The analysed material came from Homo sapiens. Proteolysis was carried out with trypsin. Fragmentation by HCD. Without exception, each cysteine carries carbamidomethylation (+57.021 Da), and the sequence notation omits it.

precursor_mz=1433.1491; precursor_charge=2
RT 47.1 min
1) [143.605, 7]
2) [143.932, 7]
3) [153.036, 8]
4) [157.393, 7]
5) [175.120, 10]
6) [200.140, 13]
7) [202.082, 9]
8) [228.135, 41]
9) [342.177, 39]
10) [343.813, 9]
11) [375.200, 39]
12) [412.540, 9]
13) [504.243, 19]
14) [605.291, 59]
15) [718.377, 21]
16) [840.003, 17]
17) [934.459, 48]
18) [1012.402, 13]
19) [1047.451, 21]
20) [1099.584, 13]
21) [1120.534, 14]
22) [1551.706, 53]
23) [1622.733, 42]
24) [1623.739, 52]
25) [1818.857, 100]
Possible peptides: {"NINLDSADGM(ox)PVASTDQWSELTEAER": 0.90}
Chemical formula: C118H185N33O48S; Matched intensity: 85%; Bonds covered: 12 of 25; Protein: Ciliary neurotrophic factor (CNTF, P26441); Residues: 47-72; Organism: Homo sapiens; Precursor neutral mass: 2864.284 Da; Residues the ladder does not order: N1-I2, L4-M10, P11-V12, S14-Q17, S19-E20, A24-E25
Peak labels: y16 at 1818.857; y5 at 605.291; y13 at 1551.706; y14 M+1 at 1623.739; y8 at 934.459; y14 at 1622.733; b2 at 228.135; y3 at 375.200; b3 at 342.177; b10 at 1047.451; y6 at 718.377; y4 at 504.243; y9 at 1120.534; a2 at 200.140; y1 at 175.120